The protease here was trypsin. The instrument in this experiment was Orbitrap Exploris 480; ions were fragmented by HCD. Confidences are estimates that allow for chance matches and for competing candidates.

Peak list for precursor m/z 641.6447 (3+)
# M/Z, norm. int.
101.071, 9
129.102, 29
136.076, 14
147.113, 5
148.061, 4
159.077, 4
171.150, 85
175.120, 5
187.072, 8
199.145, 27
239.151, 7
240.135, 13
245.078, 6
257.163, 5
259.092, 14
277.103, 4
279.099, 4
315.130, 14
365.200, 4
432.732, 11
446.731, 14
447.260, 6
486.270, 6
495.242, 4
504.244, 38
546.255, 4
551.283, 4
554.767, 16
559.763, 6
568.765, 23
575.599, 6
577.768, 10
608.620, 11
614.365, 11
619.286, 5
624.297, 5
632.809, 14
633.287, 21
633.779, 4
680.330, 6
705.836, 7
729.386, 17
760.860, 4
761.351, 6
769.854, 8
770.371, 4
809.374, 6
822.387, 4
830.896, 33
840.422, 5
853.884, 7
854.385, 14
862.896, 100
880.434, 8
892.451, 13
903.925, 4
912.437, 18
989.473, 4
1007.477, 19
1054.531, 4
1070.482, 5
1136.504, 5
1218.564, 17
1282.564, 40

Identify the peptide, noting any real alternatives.
VVGEQKPDNFEEM[Oxidation]KEK (99%)

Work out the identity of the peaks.
862.90 = y14^2 | 171.15 = a2 | 1282.56 = y10 | 830.90 = y14-CH4SO^2 | 129.10 = y1-H2O | 199.15 = b2 | 912.44 = y15^2 | 1218.56 = y10-CH4SO | 315.13 = internal GEQ | 854.39 = y14-NH3^2 | 259.09 = internal EE | 608.62 = y15^3 | 101.07 = imm(Q) | 187.07 = internal GE | 880.43 = y15-CH4SO^2 | 705.84 = y11^2 | 853.88 = y14-H2O^2 | 680.33 = y5 | 575.60 = y14^3 | 761.35 = y12-NH3^2 | 809.37 = y6 | 147.11 = y1 | 1070.48 = y8 | 257.16 = internal QK | 551.28 = y4 | 903.93 = y15-NH3^2 | 159.08 = internal GE-CO | 760.86 = y12-H2O^2
Likely co-fragmented peptide: RLSEKDYDEE, 2+, precursor 642.29. Ions: 148.06 = y1 | 277.10 = y2 | 486.27 = b4 | 614.37 = b5 | 729.39 = b6 | 892.45 = b7 | 1007.48 = b8